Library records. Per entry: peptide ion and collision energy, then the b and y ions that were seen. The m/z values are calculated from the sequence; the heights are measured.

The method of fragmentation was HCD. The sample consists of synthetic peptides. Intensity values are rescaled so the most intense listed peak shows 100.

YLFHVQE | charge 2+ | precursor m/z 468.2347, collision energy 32
148.060	56 (y1);
276.119	20 (y2);
277.155	40 (b2);
281.145	2 (b4++);
375.187	31 (y3);
512.246	88 (y4);
561.282	41 (b4);
659.315	100 (y5);
772.399	48 (y6);
788.409	7 (b6)

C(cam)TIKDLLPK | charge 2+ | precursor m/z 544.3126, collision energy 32
147.113	13 (y1);
244.166	100 (y2);
262.086	13 (b2);
357.250	3 (y3);
375.170	6 (b3);
464.297	4 (y8++);
503.265	2 (b4);
585.361	6 (y5);
618.292	15 (b5);
713.456	11 (y6);
731.376	21 (b6);
826.540	9 (y7);
844.460	26 (b7);
927.587	2 (y8)

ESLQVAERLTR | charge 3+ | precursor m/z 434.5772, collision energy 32
175.119	13 (y1);
217.082	4 (b2);
273.180	12 (y4++);
276.167	4 (y2);
337.701	6 (y5++);
373.219	70 (y6++);
389.251	7 (y3);
422.754	100 (y7++);
486.783	98 (y8++);
543.325	43 (y9++);
545.352	1 (y4);
586.841	23 (y10++);
745.432	2 (y6);
844.500	1 (y7)

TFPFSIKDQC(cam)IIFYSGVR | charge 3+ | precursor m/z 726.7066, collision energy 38
175.119	25 (y1);
249.123	13 (b2);
331.209	7 (y3);
418.241	24 (y4);
581.304	48 (y5);
728.373	100 (y6);
743.380	13 (y12++);
799.408	2 (b13++);
841.457	70 (y7);
843.438	5 (y14++);
916.972	3 (y15++);
954.541	22 (y8);
965.498	6 (y16++);
1114.571	19 (y9);
1242.630	23 (y10);
1357.657	32 (y11);
1485.752	13 (y12);
1685.868	3 (y14)

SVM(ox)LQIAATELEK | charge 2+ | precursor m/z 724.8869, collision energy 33
147.113	12 (y1);
187.108	34 (b2);
276.155	12 (y2);
334.143	100 (b3);
389.239	21 (y3);
447.227	18 (b4);
518.282	13 (y4);
575.286	13 (b5);
619.330	25 (y5);
631.837	6 (y11++);
688.370	6 (b6);
690.367	38 (y6);
759.407	1 (b7);
761.404	92 (y7);
830.444	1 (b8);
874.488	78 (y8);
1002.547	50 (y9);
1115.631	38 (y10);
1173.618	1 (b11);
1262.666	9 (y11)

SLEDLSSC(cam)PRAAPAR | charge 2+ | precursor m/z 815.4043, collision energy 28
175.119	23 (y1);
201.123	10 (b2);
343.209	6 (y3);
414.246	4 (y4);
445.193	6 (b4);
449.737	2 (y8++);
485.283	6 (y5);
536.769	4 (y10++);
558.277	4 (b5);
593.311	100 (y11++);
650.825	20 (y12++);
738.437	3 (y7);
1145.526	4 (b10);
1216.563	3 (b11);
1287.600	5 (b12);
1455.690	7 (b14)